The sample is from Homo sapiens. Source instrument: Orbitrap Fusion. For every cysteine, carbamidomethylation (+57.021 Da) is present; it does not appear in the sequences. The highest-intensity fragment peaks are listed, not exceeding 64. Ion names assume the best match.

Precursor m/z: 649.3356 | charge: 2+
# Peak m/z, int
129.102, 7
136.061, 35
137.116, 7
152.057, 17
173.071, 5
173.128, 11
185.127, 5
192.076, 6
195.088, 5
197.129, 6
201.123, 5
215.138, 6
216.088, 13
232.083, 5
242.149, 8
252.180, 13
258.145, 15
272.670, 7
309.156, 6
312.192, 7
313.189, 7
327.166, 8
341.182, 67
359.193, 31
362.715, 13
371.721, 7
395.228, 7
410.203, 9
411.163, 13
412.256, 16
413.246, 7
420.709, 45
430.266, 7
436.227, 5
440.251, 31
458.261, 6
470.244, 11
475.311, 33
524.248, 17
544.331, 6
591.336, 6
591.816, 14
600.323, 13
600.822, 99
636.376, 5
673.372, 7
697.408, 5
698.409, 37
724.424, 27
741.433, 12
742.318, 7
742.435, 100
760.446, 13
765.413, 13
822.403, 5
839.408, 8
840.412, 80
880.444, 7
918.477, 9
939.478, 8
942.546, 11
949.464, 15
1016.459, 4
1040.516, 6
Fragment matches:
* 173.128 = internal-TV-CO
* 185.127 = y1
* 197.129 = internal-VP
* 201.123 = internal-TV
* 215.138 = internal-LT
* 242.149 = y2
* 258.145 = b3
* 341.182 = b4-H2O
* 359.193 = b4
* 371.721 = y7-H3PO4 2+
* 420.709 = y7 2+
* 430.266 = a5
* 440.251 = b5-H2O
* 458.261 = b5
* 470.244 = y8 2+
* 475.311 = y4
* 544.331 = y5-H3PO4
* 742.435 = y7-H3PO4
* 822.403 = y7-H2O
* 840.412 = y7
* 939.478 = y8
* 942.546 = y9-H3PO4
Potential peptides: {"SGLTVPTS(+79.97)PK(+8.01)GR(+10.01)": "98%"}
Modified residues: phosphorylation on S8, a heavy SILAC label on K10 and a heavy SILAC label on R12; Chemical formula: C39[13C]12H91N10[15N]6O20P; Monoisotopic mass: 1296.6558 Da; Intensity explained: 48%; Cleavages seen: 6 of 11; Source protein: Programmed cell death protein 4 (PDCD4, Q53EL6); Taxon: Homo sapiens; Measured neutral mass: 1296.657 Da; Order taken from the database: S1-L3, P6-S8, P9-K10